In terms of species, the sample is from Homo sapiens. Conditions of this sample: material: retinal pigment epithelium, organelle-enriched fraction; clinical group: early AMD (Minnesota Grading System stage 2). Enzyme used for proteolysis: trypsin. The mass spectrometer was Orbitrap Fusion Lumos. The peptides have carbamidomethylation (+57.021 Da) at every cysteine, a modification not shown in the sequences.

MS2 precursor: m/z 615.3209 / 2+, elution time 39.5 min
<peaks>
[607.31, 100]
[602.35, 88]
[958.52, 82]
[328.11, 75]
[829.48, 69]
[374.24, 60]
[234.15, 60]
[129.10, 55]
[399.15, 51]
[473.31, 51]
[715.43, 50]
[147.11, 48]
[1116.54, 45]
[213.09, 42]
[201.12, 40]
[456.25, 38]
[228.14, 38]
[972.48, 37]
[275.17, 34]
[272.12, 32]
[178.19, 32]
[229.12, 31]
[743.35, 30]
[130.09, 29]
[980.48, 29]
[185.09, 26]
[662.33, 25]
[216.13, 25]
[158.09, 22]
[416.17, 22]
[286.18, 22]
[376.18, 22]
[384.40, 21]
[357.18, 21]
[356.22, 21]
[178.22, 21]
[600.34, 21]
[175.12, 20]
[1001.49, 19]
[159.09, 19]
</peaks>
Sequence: GDVENIEVVQK
Estimated confidence: 0.99
Calculated mass: 1228.6299 Da
Precursor mass error: -2.2 ppm
Bonds covered: 8 of 10
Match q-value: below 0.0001
Source protein: Leucine-rich PPR motif-containing protein, mitochondrial (LRPPRC, P42704)
Location: 1153-1163
Precursor neutral mass: 1228.627 Da
Fragment assignments:
m/z 129.10: y_1-H2O
m/z 130.09: y_1-NH3
m/z 147.11: y_1
m/z 272.12: b_3
m/z 275.17: y_2
m/z 357.18: ENI internal
m/z 374.24: y_3
m/z 456.25: VENI internal
m/z 473.31: y_4
m/z 602.35: y_5
m/z 715.43: y_6
m/z 829.48: y_7
m/z 958.52: y_8